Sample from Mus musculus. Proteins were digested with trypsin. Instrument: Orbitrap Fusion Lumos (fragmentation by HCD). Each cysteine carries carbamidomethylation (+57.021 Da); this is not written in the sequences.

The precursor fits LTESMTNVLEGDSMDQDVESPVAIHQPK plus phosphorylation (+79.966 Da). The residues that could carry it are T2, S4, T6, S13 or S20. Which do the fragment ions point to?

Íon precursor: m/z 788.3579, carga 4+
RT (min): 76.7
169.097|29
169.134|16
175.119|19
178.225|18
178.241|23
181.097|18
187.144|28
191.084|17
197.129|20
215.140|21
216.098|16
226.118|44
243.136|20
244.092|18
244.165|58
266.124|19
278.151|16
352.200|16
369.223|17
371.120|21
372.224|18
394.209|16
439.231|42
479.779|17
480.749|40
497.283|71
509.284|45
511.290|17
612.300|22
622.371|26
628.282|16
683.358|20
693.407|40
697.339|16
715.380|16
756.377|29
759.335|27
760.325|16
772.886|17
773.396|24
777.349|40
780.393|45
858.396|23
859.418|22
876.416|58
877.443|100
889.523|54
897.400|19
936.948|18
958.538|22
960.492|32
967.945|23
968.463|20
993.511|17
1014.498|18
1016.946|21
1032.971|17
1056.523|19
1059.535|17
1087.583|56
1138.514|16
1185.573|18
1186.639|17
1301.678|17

The site is S20, that is, LTESMTNVLEGDSMDQDVES(ph)PVAIHQPK. Checked against y9+ at 1056.523 and y10+ at 1185.573: S20 fits, no fit for S13. A fit to b7+ at 777.349, b8+ at 876.416 and y18++ at 1016.946 is obtained with S20 and not with T6. The observation of b7+ at 777.349, b8+ at 876.416 and y18++ at 1016.946 is consistent with S20 and inconsistent with S4.

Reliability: confident, 99%
Interpreted peaks: 187.144 = a2+, 197.129 = b2-H2O+, 215.140 = b2+, 216.098 = TN internal, 226.118 = QP internal, 243.136 = LE internal, 244.092 = DQ internal, 244.165 = y2+, 266.124 = HQ internal, 372.224 = y3+, 479.779 = y9-H3PO4++, 509.284 = y4+, 622.371 = y5+, 693.407 = y6+, 715.380 = y13-H3PO4++, 759.335 = b7-H2O+, 760.325 = b7-NH3+, 772.886 = y14-H3PO4++, 777.349 = b7+, 858.396 = b8-H2O+, 876.416 = b8+, 889.523 = y8+, 958.538 = y9-H3PO4+, 967.945 = y18-H3PO4++, 1016.946 = y18++, 1056.523 = y9+, 1087.583 = y10-H3PO4+, 1185.573 = y10+, 1301.678 = y12-H3PO4+